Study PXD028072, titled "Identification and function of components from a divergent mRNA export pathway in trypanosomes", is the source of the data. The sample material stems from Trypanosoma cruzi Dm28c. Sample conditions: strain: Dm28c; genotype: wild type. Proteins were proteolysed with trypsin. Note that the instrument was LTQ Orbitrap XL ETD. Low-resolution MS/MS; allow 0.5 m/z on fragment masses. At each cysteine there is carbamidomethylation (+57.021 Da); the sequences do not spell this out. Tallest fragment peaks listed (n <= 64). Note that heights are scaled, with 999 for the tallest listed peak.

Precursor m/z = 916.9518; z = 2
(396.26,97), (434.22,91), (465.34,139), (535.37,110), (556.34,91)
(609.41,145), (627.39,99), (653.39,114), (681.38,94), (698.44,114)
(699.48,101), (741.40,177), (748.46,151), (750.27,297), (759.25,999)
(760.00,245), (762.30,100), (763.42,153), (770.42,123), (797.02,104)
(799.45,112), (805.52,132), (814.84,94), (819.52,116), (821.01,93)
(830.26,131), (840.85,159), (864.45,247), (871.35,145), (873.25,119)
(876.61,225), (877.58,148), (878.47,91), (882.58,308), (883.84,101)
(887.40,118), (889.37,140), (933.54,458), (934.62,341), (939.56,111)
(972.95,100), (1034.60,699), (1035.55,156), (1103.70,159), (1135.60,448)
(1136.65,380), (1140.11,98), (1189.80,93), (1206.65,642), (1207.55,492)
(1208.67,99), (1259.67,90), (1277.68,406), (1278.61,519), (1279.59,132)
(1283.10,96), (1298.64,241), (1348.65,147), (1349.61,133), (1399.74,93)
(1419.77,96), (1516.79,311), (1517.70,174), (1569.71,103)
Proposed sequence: TSQPAAAATTGGANVTGETK (confident, 99%)
Modifications: none
Calculated monoisotopic mass: 1831.8912 Da
Matched intensity: 65%
Bonds covered: 13 of 19
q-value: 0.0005
Protein match: proline--tRNA ligase (TCDM_05295, V5AZ66)
Fragment ions:
(396.26,97) b4-H2O, (434.22,91) y4, (465.34,139) n/a, (535.37,110) y5, (556.34,91) b6
(609.41,145) b7-H2O, (627.39,99) b7, (653.39,114) n/a, (681.38,94) b8-NH3, (698.44,114) b8
(699.48,101) n/a, (741.40,177) n/a, (748.46,151) y7, (750.27,297) n/a, (759.25,999) y17^2
(760.00,245) n/a, (762.30,100) n/a, (763.42,153) n/a, (770.42,123) n/a, (797.02,104) n/a
(799.45,112) b9, (805.52,132) n/a, (814.84,94) n/a, (819.52,116) y8, (821.01,93) n/a
(830.26,131) n/a, (840.85,159) n/a, (864.45,247) n/a, (871.35,145) n/a, (873.25,119) n/a
(876.61,225) y9, (877.58,148) y9 13C, (878.47,91) n/a, (882.58,308) b10-H2O, (883.84,101) n/a
(887.40,118) n/a, (889.37,140) n/a, (933.54,458) y10, (934.62,341) y10 13C, (939.56,111) b11-H2O
(972.95,100) n/a, (1034.60,699) y11, (1035.55,156) y11 13C, (1103.70,159) n/a, (1135.60,448) y12
(1136.65,380) y12 13C, (1140.11,98) n/a, (1189.80,93) n/a, (1206.65,642) y13, (1207.55,492) y13 13C
(1208.67,99) n/a, (1259.67,90) y14-H2O, (1277.68,406) y14, (1278.61,519) n/a, (1279.59,132) n/a
(1283.10,96) n/a, (1298.64,241) b15, (1348.65,147) y15, (1349.61,133) y15 13C, (1399.74,93) b16
(1419.77,96) y16, (1516.79,311) y17, (1517.70,174) y17 13C, (1569.71,103) n/a